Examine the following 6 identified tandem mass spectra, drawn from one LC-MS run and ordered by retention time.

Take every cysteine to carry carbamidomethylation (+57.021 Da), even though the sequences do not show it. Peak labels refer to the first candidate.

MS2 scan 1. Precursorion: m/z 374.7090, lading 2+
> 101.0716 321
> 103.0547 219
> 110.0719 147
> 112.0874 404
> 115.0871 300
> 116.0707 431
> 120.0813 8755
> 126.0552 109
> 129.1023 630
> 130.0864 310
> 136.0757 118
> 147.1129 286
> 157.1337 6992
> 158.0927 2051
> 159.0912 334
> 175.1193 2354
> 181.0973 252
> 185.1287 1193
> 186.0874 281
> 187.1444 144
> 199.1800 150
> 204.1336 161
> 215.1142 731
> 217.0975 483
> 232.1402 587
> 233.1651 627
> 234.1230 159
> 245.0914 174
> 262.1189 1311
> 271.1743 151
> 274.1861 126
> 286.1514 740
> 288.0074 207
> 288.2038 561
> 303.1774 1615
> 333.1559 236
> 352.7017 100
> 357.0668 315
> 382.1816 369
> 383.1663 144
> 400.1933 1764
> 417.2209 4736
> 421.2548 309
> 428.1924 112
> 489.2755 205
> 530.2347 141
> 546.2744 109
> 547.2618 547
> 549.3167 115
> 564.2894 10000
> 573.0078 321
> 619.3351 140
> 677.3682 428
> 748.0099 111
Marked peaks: Imm-R-NH3 = 112.0874, Imm-F = 120.0813, a2 = 157.1337, y1-NH3 = 158.0927, y1 = 175.1193, b2 = 185.1287, internal NA = 186.0874, y2-NH3 = 215.1142, y2 = 232.1402, internal FN-CO = 234.1230, internal FN = 262.1189, y3-NH3 = 286.1514, y3 = 303.1774, internal FNA = 333.1559, y4-NH3 = 400.1933, y4 = 417.2209, y5-NH3 = 547.2618, y5 = 564.2894, y6 = 677.3682
Top candidate: ALFNAGR
Confidence in the match: 0.99
Precursor error: +0.9 ppm
Bond coverage: 6 of 6
Source protein: TPR protein (TPE_1922, S6A4F4)
Position in protein: 199-205
Neutral mass: 747.403 Da
Order not shown by the fragments: none

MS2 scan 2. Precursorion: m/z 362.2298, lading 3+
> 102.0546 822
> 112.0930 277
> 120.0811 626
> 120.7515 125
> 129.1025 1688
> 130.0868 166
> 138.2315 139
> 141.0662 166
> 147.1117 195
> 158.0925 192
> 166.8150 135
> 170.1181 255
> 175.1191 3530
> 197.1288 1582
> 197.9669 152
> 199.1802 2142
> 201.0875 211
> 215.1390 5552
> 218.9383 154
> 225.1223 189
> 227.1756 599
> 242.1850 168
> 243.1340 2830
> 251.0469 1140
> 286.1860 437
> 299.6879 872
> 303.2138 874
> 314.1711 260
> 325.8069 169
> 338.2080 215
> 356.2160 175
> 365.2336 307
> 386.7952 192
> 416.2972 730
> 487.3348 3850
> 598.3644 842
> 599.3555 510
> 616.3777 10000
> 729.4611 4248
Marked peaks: Imm-E = 102.0546, y1-NH3 = 158.0925, y1 = 175.1191, internal LI-CO = 199.1802, internal EA = 201.0875, a2 = 215.1390, b2-H2O = 225.1223, internal LI = 227.1756, internal LK = 242.1850, b2 = 243.1340, y2-NH3 = 286.1860, y5-H2O++ = 299.6879, y2 = 303.2138, internal IEA = 314.1711, b3-H2O = 338.2080, b3 = 356.2160, y6++ = 365.2336, y3 = 416.2972, y4 = 487.3348, y5-H2O = 598.3644, y5-NH3 = 599.3555, y5 = 616.3777, y6 = 729.4611
Top candidate: IELIEALKR
Confidence in the match: 0.99
Precursor error: +2.2 ppm
Bond coverage: 7 of 8
Source protein: Beta sliding clamp (dnaN, S5ZL25)
Position in protein: 261-269
Neutral mass: 1083.668 Da
Order not shown by the fragments: I1-E2

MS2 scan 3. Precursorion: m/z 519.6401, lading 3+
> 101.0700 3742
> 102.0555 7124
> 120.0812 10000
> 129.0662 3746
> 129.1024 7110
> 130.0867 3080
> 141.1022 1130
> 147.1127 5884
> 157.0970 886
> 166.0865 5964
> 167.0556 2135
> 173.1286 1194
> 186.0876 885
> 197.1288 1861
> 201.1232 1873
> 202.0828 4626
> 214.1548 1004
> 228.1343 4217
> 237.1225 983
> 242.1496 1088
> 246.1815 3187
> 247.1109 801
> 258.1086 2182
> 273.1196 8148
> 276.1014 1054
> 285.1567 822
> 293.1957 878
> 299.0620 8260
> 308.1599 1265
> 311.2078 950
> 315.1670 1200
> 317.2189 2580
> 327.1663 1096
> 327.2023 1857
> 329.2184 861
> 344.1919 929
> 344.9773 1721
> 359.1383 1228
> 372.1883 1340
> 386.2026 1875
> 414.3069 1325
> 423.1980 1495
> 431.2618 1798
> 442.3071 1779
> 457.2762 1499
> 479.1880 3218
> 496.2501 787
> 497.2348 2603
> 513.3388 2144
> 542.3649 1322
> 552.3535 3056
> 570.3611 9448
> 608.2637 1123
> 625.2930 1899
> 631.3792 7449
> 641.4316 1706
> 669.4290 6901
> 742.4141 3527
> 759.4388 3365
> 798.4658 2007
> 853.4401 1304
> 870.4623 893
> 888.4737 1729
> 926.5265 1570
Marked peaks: Imm-Q = 101.0700, Imm-E = 102.0555, y1-H2O = 129.1024, y1-NH3 = 130.0867, y1 = 147.1127, internal AGV = 228.1343, internal LAG = 242.1496, y2 = 246.1815, internal SNA = 273.1196, internal NAV = 285.1567, b3-H2O = 311.2078, internal ISN = 315.1670, y3 = 317.2189, b3 = 329.2184, internal SNAV = 372.1883, internal ISNA = 386.2026, a4 = 414.3069, y4 = 431.2618, b4 = 442.3071, b5 = 513.3388, a6 = 542.3649, b6-H2O = 552.3535, b6 = 570.3611, y6 = 631.3792, a7 = 641.4316, b7 = 669.4290, y7-NH3 = 742.4141, y7 = 759.4388, b8 = 798.4658, y8-H2O = 870.4623, y8 = 888.4737, b9 = 926.5265
Top candidate: KSLLAGVEQISNAVK
Confidence in the match: 0.99
Precursor error: +3.3 ppm
Bond coverage: 11 of 14
Source protein: Chaperonin GroEL (groEL, S5ZQ70)
Position in protein: 13-27
Neutral mass: 1555.898 Da
Order not shown by the fragments: K1-L3, I10-S11

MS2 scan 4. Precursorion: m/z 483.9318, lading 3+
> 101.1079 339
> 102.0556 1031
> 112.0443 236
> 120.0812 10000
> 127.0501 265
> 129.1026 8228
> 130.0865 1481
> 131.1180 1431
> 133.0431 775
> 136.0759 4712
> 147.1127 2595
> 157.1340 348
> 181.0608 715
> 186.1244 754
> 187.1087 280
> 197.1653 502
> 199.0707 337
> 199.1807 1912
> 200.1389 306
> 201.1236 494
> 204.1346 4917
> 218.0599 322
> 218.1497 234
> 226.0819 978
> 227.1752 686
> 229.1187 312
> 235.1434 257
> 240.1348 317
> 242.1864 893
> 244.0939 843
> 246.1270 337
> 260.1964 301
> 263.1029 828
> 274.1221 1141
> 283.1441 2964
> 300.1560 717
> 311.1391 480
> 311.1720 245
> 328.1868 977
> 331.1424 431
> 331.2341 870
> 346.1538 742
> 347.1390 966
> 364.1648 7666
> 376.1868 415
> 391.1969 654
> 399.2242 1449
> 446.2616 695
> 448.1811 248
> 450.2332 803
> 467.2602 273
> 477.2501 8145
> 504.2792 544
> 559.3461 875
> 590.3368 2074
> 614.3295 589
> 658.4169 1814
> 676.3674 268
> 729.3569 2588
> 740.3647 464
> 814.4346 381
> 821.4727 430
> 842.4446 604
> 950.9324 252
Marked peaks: Imm-K = 101.1079, a1 = 102.0556, Imm-F = 120.0812, y1-H2O = 129.1026, y1-NH3 = 130.0865, Imm-C(cam) = 133.0431, y1 = 147.1127, y2-H2O = 186.1244, y2-NH3 = 187.1087, internal LI-CO = 199.1807, internal DL-CO = 201.1236, y2 = 204.1346, internal CG = 218.0599, b2-H2O = 226.0819, internal LI = 227.1752, internal DL = 229.1187, internal LK = 242.1864, b2 = 244.0939, internal LC-CO = 246.1270, internal FD = 263.1029, internal LC = 274.1221, internal LCG = 331.1424, y3-H2O = 346.1538, y3-NH3 = 347.1390, y3 = 364.1648, internal FDL = 376.1868, internal KFD = 391.1969, b4-H2O = 467.2602, y4 = 477.2501, internal LKFD = 504.2792, y5 = 590.3368, b5-H2O = 614.3295, b6-H2O = 729.3569, b7-H2O = 842.4446
Top candidate: ENLKFDLILCGK
Confidence in the match: 0.99
Precursor error: +2.6 ppm
Bond coverage: 6 of 11
Source protein: Electron transfer flavoproteinalpha/beta-subunit (TPE_1252, S5ZMC3)
Position in protein: 112-123
Neutral mass: 1448.774 Da
Order not shown by the fragments: E1-N2, L3-L7
Looks chimeric with: FYVIDAIK [z=2] - y2 = 260.1964, b2 = 311.1391, y3 = 331.2341, y4 = 446.2616, y5 = 559.3461, y6 = 658.4169, y7 = 821.4727

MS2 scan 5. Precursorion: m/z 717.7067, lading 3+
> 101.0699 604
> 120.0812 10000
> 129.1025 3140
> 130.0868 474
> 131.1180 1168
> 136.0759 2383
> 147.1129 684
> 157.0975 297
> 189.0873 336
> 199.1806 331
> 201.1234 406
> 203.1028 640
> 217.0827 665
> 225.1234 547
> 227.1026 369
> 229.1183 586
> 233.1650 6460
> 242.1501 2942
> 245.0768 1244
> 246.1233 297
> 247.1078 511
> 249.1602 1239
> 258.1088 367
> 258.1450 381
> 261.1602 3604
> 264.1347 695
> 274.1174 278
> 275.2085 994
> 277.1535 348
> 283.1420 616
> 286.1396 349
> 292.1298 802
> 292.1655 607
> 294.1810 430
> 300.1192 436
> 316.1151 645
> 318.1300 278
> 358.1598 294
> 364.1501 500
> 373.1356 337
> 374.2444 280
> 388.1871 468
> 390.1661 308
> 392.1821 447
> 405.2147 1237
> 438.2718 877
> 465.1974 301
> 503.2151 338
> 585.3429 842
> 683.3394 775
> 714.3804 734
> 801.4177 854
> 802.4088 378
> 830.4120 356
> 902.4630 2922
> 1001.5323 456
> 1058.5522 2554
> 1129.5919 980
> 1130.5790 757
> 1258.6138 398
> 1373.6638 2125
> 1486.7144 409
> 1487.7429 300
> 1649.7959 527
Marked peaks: Imm-Q = 101.0699, Imm-F = 120.0812, y1-H2O = 129.1025, y1-NH3 = 130.0868, Imm-Y = 136.0759, y1 = 147.1129, internal GV = 157.0975, internal TS = 189.0873, internal VT = 201.1234, internal SE = 217.0827, internal ID = 229.1183, a2 = 233.1650, internal LQ = 242.1501, internal DE = 245.0768, internal YI-CO = 249.1602, internal EAG = 258.1088, internal GVT = 258.1450, b2 = 261.1602, internal QY-CO = 264.1347, y2 = 275.2085, internal YI = 277.1535, internal QY = 292.1298, internal YK = 292.1655, internal TSE-H2O = 300.1192, internal DEA = 316.1151, internal TSE = 318.1300, internal IDE = 358.1598, internal SEF = 364.1501, internal DEAG = 373.1356, b3 = 374.2444, internal YID = 392.1821, internal LQY = 405.2147, y3 = 438.2718, internal TSEF = 465.1974, y4 = 585.3429, y5 = 714.3804, y6 = 801.4177, y7 = 902.4630, y8 = 1001.5323, y9 = 1058.5522, y10 = 1129.5919, y12 = 1373.6638, y14 = 1649.7959
Top candidate: FLLQYIDEAGVTSEFYKK
Confidence in the match: 0.99
Precursor error: +2.2 ppm
Bond coverage: 14 of 17
Source protein: Arginine deiminase (arcA, S6A2A1)
Position in protein: 86-103
Neutral mass: 2150.098 Da
Order not shown by the fragments: F1-L2, Y5-I6, D7-E8

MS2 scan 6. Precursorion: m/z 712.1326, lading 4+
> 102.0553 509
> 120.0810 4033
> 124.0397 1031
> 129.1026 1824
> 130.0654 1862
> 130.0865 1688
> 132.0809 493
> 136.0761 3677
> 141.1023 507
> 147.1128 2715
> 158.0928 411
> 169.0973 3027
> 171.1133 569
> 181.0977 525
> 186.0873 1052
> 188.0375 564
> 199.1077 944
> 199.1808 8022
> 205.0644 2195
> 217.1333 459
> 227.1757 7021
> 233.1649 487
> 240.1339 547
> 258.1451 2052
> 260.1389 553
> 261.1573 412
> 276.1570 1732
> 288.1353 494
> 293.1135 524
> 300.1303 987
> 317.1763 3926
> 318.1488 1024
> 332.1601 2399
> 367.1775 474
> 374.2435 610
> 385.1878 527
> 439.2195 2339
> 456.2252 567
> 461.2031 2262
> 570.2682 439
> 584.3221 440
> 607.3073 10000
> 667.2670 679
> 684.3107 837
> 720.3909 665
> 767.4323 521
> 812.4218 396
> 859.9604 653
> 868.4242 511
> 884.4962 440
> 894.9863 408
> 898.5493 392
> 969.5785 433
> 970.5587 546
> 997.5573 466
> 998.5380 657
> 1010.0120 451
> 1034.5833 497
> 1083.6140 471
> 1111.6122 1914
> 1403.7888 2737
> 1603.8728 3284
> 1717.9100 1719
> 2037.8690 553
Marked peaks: Imm-E = 102.0553, Imm-F = 120.0810, y1-H2O = 129.1026, y1-NH3 = 130.0865, Imm-Y = 136.0761, internal PA-CO = 141.1023, y1 = 147.1128, internal AN-CO = 158.0928, internal PA = 169.0973, internal PT-CO = 171.1133, internal PT-H2O = 181.0977, internal AN = 186.0873, internal PT = 199.1077, a2 = 199.1808, b2 = 227.1757, internal LF-CO = 233.1649, y2-H2O = 258.1451, internal TW-CO = 260.1389, internal LF = 261.1573, y2 = 276.1570, internal TW = 288.1353, internal YE = 293.1135, internal ANN = 300.1303, internal PAY = 332.1601, internal PTW-H2O = 367.1775, b3 = 374.2435, internal PTW = 385.1878, y3 = 439.2195, internal PTWA = 456.2252, internal PAYE = 461.2031, internal PTWAN = 570.2682, y5 = 607.3073, internal PTWANN = 684.3107, y6 = 720.3909, y16++ = 894.9863, y12 = 1403.7888, y14 = 1603.8728, y15 = 1717.9100
Top candidate: ILFPTWANNANAEIRPGFLIPAYEK
Confidence in the match: 0.90
Precursor error: +1.8 ppm
Bond coverage: 11 of 24
Source protein: Flagellar filament outer layer protein (flaA, S6A3W7)
Position in protein: 120-144
Neutral mass: 2844.501 Da
Order not shown by the fragments: P4-N9, A12-E13, I14-L19, P21-A22

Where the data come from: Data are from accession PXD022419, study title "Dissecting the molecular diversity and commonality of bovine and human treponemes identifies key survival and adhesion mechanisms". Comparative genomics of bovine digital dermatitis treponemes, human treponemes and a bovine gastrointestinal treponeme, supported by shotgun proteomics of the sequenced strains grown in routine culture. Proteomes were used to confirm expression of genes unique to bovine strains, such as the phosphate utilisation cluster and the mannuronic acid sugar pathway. The proteins were cleaved with trypsin. Mass spectrometer: Q Exactive.